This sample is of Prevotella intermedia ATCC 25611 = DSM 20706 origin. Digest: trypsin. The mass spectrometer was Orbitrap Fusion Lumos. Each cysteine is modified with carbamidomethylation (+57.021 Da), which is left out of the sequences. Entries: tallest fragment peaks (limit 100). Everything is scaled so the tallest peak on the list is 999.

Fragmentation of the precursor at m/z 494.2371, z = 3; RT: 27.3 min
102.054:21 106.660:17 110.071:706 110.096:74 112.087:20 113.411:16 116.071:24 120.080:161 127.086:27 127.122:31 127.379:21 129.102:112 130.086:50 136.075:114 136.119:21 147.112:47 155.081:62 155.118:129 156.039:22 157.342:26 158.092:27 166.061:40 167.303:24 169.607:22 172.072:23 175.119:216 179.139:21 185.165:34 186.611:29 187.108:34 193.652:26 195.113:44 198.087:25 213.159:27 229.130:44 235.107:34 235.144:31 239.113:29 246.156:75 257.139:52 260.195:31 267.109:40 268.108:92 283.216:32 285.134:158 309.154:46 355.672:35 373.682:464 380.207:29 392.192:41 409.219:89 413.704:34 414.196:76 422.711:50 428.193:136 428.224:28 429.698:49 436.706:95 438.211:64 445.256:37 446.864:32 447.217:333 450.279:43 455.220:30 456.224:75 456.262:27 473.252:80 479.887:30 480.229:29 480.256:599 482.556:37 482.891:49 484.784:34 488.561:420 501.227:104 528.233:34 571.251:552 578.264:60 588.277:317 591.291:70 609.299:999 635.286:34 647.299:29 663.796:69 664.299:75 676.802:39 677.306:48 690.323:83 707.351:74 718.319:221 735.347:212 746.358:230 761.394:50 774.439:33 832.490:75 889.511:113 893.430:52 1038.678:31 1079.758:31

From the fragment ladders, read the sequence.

For the precursor at m/z 494.2371 in charge state 3+, the neutral mass is 1479.689 Da.

y series, read from the C-terminus, starting from water plus a proton (19.018):
y1 175.119: +156.101 = R
y2 246.156: +71.037 = A
y3 409.219: +163.063 = Y
y4 480.256: +71.037 = A
y5 609.299: +129.043 = E
y6 746.358: +137.059 = H
y7 893.430: +147.072 = F
What remains between the final y ion and the whole peptide (MH+)? 587.27 = an unread stretch

b ions: N-terminus first, starting mass one proton (1.007):
b1 155.118: +154.111 = K with the terminal +26.02
b(n) 473.252: +318.134 = an unread stretch
b(n) 588.277: +115.025 = D
b(n) 735.347: +147.070 = F

Combined: (+26.02)-K{318.134}DFHEAYAR. These steps give only the mass of each gap.

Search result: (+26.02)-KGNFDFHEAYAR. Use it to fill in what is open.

318.134 Da is GNF, whose residues add up to 318.133.
Calculated mass 1479.690 Da; observed 1479.689 Da.

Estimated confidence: highly likely, 90%
Peak labels:
* 102.054 = immonium E
* 110.071 = immonium H
* 112.087 = immonium R-NH3
* 120.080 = immonium F
* 127.122 = a1
* 136.075 = immonium Y
* 155.081 = b3-NH3^2
* 155.118 = b1
* 158.092 = y1-NH3
* 172.072 = int(GN)
* 175.119 = y1
* 195.113 = b2-NH3
* 229.130 = y2-NH3
* 235.107 = int(AY)
* 239.113 = int(HE-CO)
* 246.156 = y2
* 257.139 = int(FH-CO)
* 267.109 = int(HE)
* 285.134 = int(FH)
* 309.154 = b3-NH3
* 373.682 = y6^2
* 392.192 = y3-NH3
* 409.219 = y3
* 428.193 = b7-NH3^2
* 436.706 = b7^2
* 438.211 = y7-H2O^2
* 445.256 = a4
* 447.217 = y7^2
* 456.224 = b4-NH3
* 473.252 = b4
* 480.256 = y4
* 488.561 = p-NH3^3
* 501.227 = b8^2
* 528.233 = b9-NH3^2
* 571.251 = b5-NH3
* 578.264 = y9^2
* 588.277 = b5
* 591.291 = y5-H2O
* 609.299 = y5
* 635.286 = y10^2
* 663.796 = y11^2
* 664.299 = y11^2+i
* 707.351 = a6
* 718.319 = b6-NH3
* 735.347 = b6
* 746.358 = y6
* 893.430 = y7